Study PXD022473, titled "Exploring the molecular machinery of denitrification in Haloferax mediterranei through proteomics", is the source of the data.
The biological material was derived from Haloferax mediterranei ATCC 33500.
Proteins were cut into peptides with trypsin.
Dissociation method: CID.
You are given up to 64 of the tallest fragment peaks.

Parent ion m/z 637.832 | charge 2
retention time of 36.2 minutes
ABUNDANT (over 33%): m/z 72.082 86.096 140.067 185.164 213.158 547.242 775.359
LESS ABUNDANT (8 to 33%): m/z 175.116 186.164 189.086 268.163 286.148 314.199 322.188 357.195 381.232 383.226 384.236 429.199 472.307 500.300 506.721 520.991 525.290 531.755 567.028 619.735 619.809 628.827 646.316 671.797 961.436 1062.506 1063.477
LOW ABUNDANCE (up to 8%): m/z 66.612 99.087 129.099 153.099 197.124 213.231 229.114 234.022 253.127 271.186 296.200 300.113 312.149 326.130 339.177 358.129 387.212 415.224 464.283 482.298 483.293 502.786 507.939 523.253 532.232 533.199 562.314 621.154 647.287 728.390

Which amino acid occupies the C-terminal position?
R (arginine).

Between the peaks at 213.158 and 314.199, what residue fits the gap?
gap=101.041; residue=threonine (T); residue mass=101.048

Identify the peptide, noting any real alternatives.
#1 VITSVEVDEQR [very high, 99%]

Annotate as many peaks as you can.
immonium V at 72.082, immonium L/I at 86.096, y1 at 175.116, a2 at 185.164, TS internal at 189.086, b2 at 213.158, y2-NH3 at 286.148, b3-H2O at 296.200, b3 at 314.199, b4-H2O at 383.226, y7-NH3++ at 429.199, a5 at 472.307, b5-H2O at 482.298, b5 at 500.300, y9-NH3++ at 523.253, y9++ at 531.755, y4 at 547.242, precursor-H2O++ at 628.827, y5 at 646.316, y6 at 775.359, y8 at 961.436, y9 at 1062.506

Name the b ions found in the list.
b2, b3 and b5.

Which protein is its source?
Dehydrogenase (BM92_18190, M0J8A7), residues 68 to 78 (other genes whose proteins hold it: 1).

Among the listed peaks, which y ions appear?
y1, y4, y5, y6, y8 and y9.

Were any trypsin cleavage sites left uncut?
None.